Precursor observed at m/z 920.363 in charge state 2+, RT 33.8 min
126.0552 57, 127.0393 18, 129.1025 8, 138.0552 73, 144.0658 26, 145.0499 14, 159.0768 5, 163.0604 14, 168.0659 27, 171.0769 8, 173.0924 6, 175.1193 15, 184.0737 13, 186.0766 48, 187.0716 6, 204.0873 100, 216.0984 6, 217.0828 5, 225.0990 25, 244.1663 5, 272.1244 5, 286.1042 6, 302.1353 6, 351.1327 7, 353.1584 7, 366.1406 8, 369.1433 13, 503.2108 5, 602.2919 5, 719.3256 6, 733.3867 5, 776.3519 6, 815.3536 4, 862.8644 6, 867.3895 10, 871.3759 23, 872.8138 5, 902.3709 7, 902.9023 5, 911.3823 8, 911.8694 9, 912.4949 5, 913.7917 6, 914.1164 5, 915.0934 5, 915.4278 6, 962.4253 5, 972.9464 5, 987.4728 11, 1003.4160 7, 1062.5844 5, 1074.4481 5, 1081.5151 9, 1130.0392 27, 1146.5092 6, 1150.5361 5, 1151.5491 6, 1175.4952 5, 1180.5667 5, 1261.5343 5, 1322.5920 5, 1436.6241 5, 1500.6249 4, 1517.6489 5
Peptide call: GSQGM[Oxidation]STTATDQYDM[Oxidation]SK (0.90)
PTMs: oxidation on M5 and oxidation on M15
Elemental formula: C71H114N20O33S2
Intensity explained: 6%
Bond coverage: 4 of 16
Protein: Signal recognition particle subunit SRP72 (A0A8R2M5E1)
Position in protein: 591-607
Observed mass: 1838.711 Da
Residues the ladder does not order: G1-T7, D11-K17
What each peak is:
- precursor-NH3++, 911.8694
- precursor-H2O++, 911.3823
- y1-H2O, 129.1025
- y8, 1003.4160
- y7, 902.3709
- y9, 1074.4481
- y10, 1175.4952

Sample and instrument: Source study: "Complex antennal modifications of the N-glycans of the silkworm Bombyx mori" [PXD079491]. The sample material stems from Bombyx mori. Recorded for this sample: extract: HILIC glycopeptide enrichment, trypsin in-solution digest. Peptides were generated by digestion with trypsin. Peptides were fragmented with HCD and the spectra were recorded on Q Exactive HF.